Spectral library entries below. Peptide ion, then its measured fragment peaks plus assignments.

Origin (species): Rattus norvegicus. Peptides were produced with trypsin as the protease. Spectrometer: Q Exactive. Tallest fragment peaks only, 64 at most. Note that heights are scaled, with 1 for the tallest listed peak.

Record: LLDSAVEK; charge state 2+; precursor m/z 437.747
(129.102,0.271) y1-H2O;
(130.087,0.137) y1-NH3;
(136.075,0.032);
(147.113,0.266) y1;
(159.112,0.167);
(171.113,0.040) internal AV;
(173.129,0.038);
(175.119,0.110);
(185.055,0.079);
(187.107,0.038);
(199.181,1.000) a2;
(201.123,0.076) internal LD-CO;
(227.175,0.156) b2;
(229.117,0.110) internal LD;
(240.132,0.084);
(256.091,0.355) internal DSA-H2O;
(258.145,0.373) y2-H2O;
(260.195,0.064);
(274.103,0.412) internal DSA;
(276.156,0.365) y2;
(345.177,0.041);
(369.175,0.090);
(373.170,0.201) internal DSAV;
(375.225,0.226) y3;
(387.191,0.091) internal LDSA;
(446.259,0.094) y4;
(533.297,0.257) y5;
(613.330,0.125);
(614.336,0.140);
(648.316,0.961) y6;
(689.383,0.058);
(715.410,0.036);
(761.411,0.425) y7;
(762.424,0.172)
P(correct): 0.99

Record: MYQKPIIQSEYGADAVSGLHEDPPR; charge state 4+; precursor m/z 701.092
(129.102,0.088);
(136.075,0.258) immonium Y;
(175.118,0.147) y1;
(183.149,0.062) internal PI-CO;
(211.144,0.059) internal PI;
(217.083,0.047) internal SE;
(221.091,0.040) internal YG;
(222.095,0.072);
(239.150,0.059);
(240.135,0.057);
(244.091,0.055) internal GAD;
(267.114,0.271) a2;
(292.128,0.065) internal YQ;
(295.111,0.070) b2;
(315.131,0.054) internal GADA;
(324.228,0.039) internal PII;
(351.216,0.050) y3-H2O;
(369.221,1.000) y3;
(382.136,0.043) internal HED;
(407.156,0.035) internal YGAD;
(423.169,0.053) b3;
(484.253,0.033) y4;
(504.252,0.035) y9++;
(543.294,0.032);
(639.277,0.061);
(710.853,0.041) y14++;
(711.339,0.035) b12-NH3++;
(750.345,0.086) y6;
(761.403,0.066) b6;
(809.384,0.037);
(874.476,0.055) b7;
(920.470,0.063) y8;
(924.386,0.032);
(1007.500,0.175) y9;
(1052.456,0.074);
(1106.546,0.048) y10;
(1177.607,0.027) y11;
(1215.527,0.050)
P(correct): 0.99

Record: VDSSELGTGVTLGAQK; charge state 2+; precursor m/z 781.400
(129.103,0.198) y1-H2O;
(136.075,0.105);
(147.113,0.162) y1;
(175.119,0.131);
(187.107,0.114) a2;
(197.130,0.095);
(215.103,0.304) b2;
(215.139,0.271);
(226.119,0.150);
(243.132,0.137);
(258.144,0.143) y2-NH3;
(261.125,0.141);
(286.103,0.161) internal SSE-H2O;
(304.113,0.116) internal SSE;
(310.139,0.116);
(339.201,0.137);
(401.130,0.151);
(403.227,0.383) y4;
(419.138,0.138) internal DSSE;
(502.264,0.094);
(516.315,0.194) y5;
(532.222,0.088);
(611.787,0.150);
(617.364,0.298) y6;
(660.302,1.000);
(682.329,0.146);
(773.451,0.287) y8;
(811.381,0.117);
(874.498,0.177) y9;
(882.408,0.186);
(913.519,0.115) y10-H2O;
(931.513,0.766) y10;
(1010.479,0.119);
(1044.604,0.295) y11;
(1059.527,0.240);
(1085.513,0.109);
(1125.501,0.145);
(1222.569,0.308);
(1223.540,0.195);
(1320.590,0.089)
P(correct): 0.90